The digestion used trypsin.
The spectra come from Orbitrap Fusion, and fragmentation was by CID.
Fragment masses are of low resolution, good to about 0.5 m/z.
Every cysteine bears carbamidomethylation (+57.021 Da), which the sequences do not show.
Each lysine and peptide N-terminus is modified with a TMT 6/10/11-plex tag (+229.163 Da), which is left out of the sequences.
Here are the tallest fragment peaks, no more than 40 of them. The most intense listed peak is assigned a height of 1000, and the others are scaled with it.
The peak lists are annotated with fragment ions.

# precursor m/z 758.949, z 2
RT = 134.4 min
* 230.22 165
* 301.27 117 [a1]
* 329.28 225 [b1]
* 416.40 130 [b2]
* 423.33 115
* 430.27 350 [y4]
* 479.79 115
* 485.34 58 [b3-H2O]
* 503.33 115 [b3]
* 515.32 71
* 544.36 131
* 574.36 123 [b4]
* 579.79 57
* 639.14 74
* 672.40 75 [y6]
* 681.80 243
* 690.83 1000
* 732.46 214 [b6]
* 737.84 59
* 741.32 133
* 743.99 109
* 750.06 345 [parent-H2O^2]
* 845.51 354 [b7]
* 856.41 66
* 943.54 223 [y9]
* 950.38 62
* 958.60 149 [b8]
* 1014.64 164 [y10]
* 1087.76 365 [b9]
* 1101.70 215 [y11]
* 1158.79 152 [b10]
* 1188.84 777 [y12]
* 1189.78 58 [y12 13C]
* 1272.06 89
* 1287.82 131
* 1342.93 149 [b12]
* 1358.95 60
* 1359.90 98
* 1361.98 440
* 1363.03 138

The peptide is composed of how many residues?
Length: 13 residues.

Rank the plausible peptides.
VSSASALLEALAR
Match confidence: 0.99

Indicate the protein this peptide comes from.
Highly reducing polyketide synthase sdnO (PAPYR_8743, A0ABQ8UFG9), residues 559 to 571.